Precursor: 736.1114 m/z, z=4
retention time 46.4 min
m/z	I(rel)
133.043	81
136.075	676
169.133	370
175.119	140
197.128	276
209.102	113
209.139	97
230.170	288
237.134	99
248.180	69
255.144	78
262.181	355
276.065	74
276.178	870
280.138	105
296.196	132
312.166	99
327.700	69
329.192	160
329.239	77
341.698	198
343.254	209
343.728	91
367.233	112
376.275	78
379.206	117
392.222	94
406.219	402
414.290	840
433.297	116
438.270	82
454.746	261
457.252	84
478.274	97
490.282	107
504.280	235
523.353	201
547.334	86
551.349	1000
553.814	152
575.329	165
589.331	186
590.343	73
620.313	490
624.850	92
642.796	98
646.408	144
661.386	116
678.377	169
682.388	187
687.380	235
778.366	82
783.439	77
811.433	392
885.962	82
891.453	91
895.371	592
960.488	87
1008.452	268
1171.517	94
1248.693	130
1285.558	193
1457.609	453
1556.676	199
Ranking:
1) (+229.16)-LAHMEPVVAAHVGDNYLC(+57.02)DYQGPR (near certain, 99%)
Mods: a TMT 6/10/11-plex tag on the N-terminus and carbamidomethylation on C18
Molecular formula: C126[13C]4H198N35[15N]O38S2
Calculated monoisotopic mass: 2940.4214 Da
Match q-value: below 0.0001
Protein's organism: Homo sapiens
Measured neutral mass: 2940.416 Da
Order not fixed by the main ion series: G13-D14, C18-D19, G22-P23
Annotation:
immonium C(cam): 133.04
immonium Y: 136.08
internal-PV-CO: 169.13
y_1: 175.12
internal-PV: 197.13
internal-AH: 209.10
internal-HV-CO: 209.14
cleaved tag: 230.17
internal-HV: 237.13
y_2-NH3: 255.14
internal-C(+57.02)D: 276.07
b_3^2+: 276.18
internal-AAH: 280.14
internal-PVV: 296.20
y_3-NH3: 312.17
y_3: 329.19
b_4^2+: 341.70
b_1: 343.25
internal-PVVA: 367.23
internal-VAAH: 379.21
b_5^2+: 406.22
b_2: 414.29
internal-PVVAA: 438.27
b_6^2+: 454.75
y_4: 457.25
b_7^2+: 504.28
a_3: 523.35
b_3: 551.35
b_8^2+: 553.81
internal-PVVAAH: 575.33
b_9^2+: 589.33
y_5: 620.31
b_10^2+: 624.85
b_4: 682.39
a_5: 783.44
b_5: 811.43
b_15^2+: 885.96
y_7: 895.37
y_8: 1008.45
y_9: 1171.52
b_10: 1248.69
y_10: 1285.56
y_12: 1457.61
y_13: 1556.68

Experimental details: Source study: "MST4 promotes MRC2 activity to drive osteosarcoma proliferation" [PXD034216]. In terms of species, the sample is from Homo sapiens. Sample conditions: strain: SaOS-2; material: osteosarcoma cells; tmt mix: MST4 overexpression and empty vector control, three replicates each. The digesting enzyme was trypsin. Data were collected with HCD fragmentation on Orbitrap Fusion.